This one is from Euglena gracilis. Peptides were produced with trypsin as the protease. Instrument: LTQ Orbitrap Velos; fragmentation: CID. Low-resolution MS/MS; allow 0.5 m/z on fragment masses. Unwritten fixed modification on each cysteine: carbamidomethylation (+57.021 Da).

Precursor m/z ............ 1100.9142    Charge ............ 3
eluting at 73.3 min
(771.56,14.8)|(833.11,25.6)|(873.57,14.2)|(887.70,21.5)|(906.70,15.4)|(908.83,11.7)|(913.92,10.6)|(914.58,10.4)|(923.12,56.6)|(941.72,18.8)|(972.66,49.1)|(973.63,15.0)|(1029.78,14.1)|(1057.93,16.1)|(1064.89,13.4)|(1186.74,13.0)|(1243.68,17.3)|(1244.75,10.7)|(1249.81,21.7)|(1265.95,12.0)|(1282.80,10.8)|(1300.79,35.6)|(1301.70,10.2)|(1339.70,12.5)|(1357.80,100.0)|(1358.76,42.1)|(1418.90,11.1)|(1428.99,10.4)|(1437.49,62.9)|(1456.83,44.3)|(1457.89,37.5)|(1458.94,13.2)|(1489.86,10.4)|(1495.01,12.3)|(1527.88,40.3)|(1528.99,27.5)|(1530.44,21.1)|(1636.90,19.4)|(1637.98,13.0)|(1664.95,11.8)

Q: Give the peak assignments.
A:
m/z 771.56: y7
m/z 941.72: y9 +GL
m/z 1186.74: y12 +TGS
m/z 1243.68: y13 +G
m/z 1300.79: y14 +G
m/z 1357.80: y15 +G
m/z 1456.83: y16 +V
m/z 1527.88: y17 +A
m/z 1664.95: y18 +H
m/z 833.11: y18++
m/z 906.70: y19++ +F
m/z 1249.81: y26++
m/z 1437.49: y29++ +NCT
m/z 1495.01: y30++ +D
m/z 1530.44: y31++ +A
m/z 1418.90: b13
m/z 1489.86: b14 +A
m/z 1636.90: b15 +F
m/z 887.70: b16++ +H
m/z 923.12: b17++ +A
m/z 972.66: b18++ +V
m/z 1029.78: b20++ +GG
m/z 1265.95: b26++
m/z 1282.80: y14-H2O
m/z 1339.70: y15-H2O
m/z 1244.75: y13 M+1
m/z 1301.70: y14 M+1
m/z 1358.76: y15 M+1
m/z 1457.89: y16 M+1
m/z 1528.99: y17 M+1
m/z 1637.98: b15 M+1

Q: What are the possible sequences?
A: KLADNCTGLQGFLAFHAVGGGTGSGLGALLLER
Match probability: 99%